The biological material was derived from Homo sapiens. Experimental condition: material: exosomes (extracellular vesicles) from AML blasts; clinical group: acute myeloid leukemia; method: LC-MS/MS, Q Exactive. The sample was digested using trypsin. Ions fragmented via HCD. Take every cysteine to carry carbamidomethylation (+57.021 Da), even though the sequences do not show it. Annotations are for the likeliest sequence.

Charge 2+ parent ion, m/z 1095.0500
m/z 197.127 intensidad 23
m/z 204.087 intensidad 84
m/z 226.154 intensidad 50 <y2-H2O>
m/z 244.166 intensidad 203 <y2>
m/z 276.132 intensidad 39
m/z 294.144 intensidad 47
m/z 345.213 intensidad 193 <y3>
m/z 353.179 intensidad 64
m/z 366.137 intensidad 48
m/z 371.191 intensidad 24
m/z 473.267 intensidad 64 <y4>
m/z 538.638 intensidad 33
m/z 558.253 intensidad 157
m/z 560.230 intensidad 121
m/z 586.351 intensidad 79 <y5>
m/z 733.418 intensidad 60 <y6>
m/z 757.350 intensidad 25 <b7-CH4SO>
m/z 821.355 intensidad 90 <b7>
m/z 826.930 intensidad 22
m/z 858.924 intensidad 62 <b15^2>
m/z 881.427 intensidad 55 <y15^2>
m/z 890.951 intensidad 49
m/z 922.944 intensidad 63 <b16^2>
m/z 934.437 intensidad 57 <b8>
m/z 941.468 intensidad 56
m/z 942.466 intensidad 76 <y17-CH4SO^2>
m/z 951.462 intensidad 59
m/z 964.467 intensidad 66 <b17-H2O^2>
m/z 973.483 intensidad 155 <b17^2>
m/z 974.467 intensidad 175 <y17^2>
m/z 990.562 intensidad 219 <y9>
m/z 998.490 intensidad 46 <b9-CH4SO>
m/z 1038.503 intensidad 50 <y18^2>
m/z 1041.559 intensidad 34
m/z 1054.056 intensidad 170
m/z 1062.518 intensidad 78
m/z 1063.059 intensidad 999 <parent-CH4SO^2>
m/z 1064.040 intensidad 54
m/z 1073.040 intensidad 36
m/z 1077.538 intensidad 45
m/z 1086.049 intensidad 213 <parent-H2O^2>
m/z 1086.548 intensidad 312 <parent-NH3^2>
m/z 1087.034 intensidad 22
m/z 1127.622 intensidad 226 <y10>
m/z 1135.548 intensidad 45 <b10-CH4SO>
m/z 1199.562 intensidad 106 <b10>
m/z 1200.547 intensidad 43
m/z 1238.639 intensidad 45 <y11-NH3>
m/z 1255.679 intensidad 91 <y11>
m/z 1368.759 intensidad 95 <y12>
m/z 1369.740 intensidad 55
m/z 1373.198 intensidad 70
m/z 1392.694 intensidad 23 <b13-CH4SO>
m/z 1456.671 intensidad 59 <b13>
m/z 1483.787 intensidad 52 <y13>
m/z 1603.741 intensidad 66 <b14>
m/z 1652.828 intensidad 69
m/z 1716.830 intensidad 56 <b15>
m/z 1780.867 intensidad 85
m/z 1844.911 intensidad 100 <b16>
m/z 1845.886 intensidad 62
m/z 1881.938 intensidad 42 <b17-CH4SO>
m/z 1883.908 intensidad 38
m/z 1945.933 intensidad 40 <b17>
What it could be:
1. LKGEMM[Oxidation]DLQHGSLFLQTPK 0.50
2. LKGEM[Oxidation]MDLQHGSLFLQTPK 0.40
Protein: L-lactate dehydrogenase B chain (LDHB, P07195); Position in protein: 59-77